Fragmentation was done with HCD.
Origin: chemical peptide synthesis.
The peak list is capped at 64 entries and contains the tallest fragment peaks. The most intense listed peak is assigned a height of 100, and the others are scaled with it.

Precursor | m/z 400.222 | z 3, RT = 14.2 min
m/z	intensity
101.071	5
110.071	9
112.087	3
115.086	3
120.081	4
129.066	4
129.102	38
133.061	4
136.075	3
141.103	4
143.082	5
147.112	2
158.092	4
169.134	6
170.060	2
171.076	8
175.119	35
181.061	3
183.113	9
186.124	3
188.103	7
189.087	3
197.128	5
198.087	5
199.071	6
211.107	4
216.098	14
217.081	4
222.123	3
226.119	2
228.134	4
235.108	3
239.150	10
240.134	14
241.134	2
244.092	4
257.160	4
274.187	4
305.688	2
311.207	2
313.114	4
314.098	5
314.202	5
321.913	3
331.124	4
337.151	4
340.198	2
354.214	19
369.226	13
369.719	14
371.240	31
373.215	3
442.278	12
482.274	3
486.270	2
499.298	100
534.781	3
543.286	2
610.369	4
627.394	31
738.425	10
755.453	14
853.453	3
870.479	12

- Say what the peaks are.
  499.298 y5, 175.119 y1, 627.394 y6, 371.240 y3, 354.214 y3-NH3, 216.098 internal NT, 369.719 y7-NH3 2+, 755.453 y7, 442.278 y4, 870.479 y8, 738.425 y7-NH3, 188.103 internal NT-CO, 199.071 internal TD-H2O, 169.134 internal PV-CO, 197.128 internal PV, 314.202 y6 2+, 198.087 internal NT-H2O, 101.071 Imm-Q, 217.081 internal TD, 244.092 internal DQ, 228.134 b2, 129.066 internal GA, 257.160 y2-NH3, 211.107 b2-NH3, 331.124 internal NTD, 274.187 y2, 313.114 internal NTD-H2O, 610.369 y6-NH3, 158.092 y1-NH3, 482.274 y5-NH3, 186.124 y3 2+, 534.781 y10-NH3 2+, 189.087 internal TD-CO, 112.087 Imm-R-NH3, 853.453 y8-NH3, 543.286 y10 2+, 305.688 y6-NH3 2+, 226.119 internal GAP, 486.270 y9 2+

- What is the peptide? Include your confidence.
  INTDQKGAPVR (prob. 0.99)

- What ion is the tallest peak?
  The m/z 499.298 peak is y5, meaning the last 5 residues (GAPVR), charge 1+.

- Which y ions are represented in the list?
  y1, y2, y3, y4, y5, y6, y7, y8, y9 and y10.

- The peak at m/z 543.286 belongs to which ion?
  That's y10 2+ at m/z 543.286, in other words the last 10 residues (NTDQKGAPVR), charge 2+.

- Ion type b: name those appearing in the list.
  b2.